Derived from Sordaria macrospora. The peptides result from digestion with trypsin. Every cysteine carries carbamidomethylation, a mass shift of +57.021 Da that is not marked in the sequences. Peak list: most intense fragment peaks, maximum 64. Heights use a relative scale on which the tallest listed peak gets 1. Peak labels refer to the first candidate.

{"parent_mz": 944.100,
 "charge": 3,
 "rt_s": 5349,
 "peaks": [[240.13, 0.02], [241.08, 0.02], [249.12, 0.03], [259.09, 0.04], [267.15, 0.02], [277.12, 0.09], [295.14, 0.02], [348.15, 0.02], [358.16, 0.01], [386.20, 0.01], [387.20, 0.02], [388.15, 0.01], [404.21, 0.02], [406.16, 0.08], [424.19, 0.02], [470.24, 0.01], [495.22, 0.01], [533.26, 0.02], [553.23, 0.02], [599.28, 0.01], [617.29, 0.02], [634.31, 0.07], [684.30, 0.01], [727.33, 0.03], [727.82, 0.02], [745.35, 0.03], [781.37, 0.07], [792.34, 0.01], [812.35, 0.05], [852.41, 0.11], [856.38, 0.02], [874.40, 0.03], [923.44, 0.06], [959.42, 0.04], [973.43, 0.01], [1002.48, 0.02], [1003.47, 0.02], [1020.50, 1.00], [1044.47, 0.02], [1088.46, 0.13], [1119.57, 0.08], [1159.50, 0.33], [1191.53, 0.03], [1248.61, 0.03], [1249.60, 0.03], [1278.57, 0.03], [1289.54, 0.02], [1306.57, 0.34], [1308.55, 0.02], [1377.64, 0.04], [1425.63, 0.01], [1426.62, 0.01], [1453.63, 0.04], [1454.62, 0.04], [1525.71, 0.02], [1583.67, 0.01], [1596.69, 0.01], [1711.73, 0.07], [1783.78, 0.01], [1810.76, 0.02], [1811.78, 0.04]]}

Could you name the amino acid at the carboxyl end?
It is lysine (K).

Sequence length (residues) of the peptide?
Residues: 24.

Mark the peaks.
404.21 is y3+ | 533.26 is y4+ | 634.31 is y5+ | 781.37 is y6+ | 852.41 is y7+ | 923.44 is y8+ | 1020.50 is y9+ | 1119.57 is y10+ | 1248.61 is y11+ | 1377.64 is y12+ | 684.30 is b6+ | 812.35 is b7+ | 959.42 is b8+ | 1088.46 is b9+ | 1159.50 is b10+ | 1306.57 is b11+ | 1453.63 is b12+ | 727.33 is b12++ | 1711.73 is b14+ | 856.38 is b14++ | 386.20 is y3-H2O+ | 1002.48 is y9-H2O+ | 1003.47 is y9-NH3+ | 1289.54 is b11-NH3+ | 1278.57 is a11+ | 240.13 is int. PAA | 241.08 is int. EE-H2O | 249.12 is int. FT | 259.09 is int. EE | 267.15 is int. FF-CO | 277.12 is int. FE | 295.14 is int. FF | 348.15 is int. FEA | 358.16 is int. EEV | 388.15 is int. FEE-H2O | 406.16 is int. FEE | 424.19 is int. FFE | 495.22 is int. FEAF | 553.23 is int. FFEE | 617.29 is int. PAAFTE | 1454.62 is b12+ M+1

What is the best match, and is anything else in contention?
DGPEREQFEAFFEEVPAAFTEQEK
Estimated probability: 0.99
Other contenders: -

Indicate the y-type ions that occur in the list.
y3, y4, y5, y6, y7, y8, y9, y10, y11 and y12.